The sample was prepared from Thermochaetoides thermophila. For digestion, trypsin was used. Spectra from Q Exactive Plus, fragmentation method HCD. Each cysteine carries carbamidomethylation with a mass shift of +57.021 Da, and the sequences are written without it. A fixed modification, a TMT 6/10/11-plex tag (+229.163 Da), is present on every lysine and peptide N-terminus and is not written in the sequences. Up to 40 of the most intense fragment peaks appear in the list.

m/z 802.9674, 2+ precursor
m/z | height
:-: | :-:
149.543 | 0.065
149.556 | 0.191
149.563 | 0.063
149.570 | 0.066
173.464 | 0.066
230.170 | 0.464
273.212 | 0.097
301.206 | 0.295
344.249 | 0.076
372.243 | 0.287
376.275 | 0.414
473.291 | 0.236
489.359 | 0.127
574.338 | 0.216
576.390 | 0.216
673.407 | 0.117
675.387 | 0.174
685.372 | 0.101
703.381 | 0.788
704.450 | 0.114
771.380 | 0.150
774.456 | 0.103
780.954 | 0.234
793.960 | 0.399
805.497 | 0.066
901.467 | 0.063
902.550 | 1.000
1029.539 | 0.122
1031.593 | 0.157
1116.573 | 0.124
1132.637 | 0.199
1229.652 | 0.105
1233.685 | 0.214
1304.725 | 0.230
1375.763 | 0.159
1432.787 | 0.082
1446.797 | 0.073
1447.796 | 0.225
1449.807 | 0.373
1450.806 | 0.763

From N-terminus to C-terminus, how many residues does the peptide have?
11 residues.

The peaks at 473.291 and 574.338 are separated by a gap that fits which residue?
Difference 101.047, in line with threonine (T) (residue mass 101.048).

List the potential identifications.
#1 AATTEPTQSLK - 0.99

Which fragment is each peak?
902.550: y6, 703.381: b5, 230.170: intact tag, 376.275: y1, 793.960: precursor-H2O^2, 301.206: b1, 372.243: b2, 473.291: b3, 1304.725: y10, 576.390: y3, 574.338: b4, 1233.685: y9, 1132.637: y8, 675.387: a5, 1031.593: y7, 489.359: y2, 1116.573: b9, 1029.539: b8, 704.450: y4, 1229.652: b10, 685.372: b5-H2O, 273.212: a1, 344.249: a2, 805.497: y5

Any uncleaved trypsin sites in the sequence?
Count: 0.

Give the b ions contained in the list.
b1, b2, b3, b4, b5, b8, b9 and b10.

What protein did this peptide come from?
Serine/threonine-protein kinase-like protein (CTHT_0055480, G0SC09, Chaetomium thermophilum), residues 39 to 49.

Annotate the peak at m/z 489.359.
At m/z 489.359 the ion is y2, which denotes the last 2 residues (LK), charge 1+.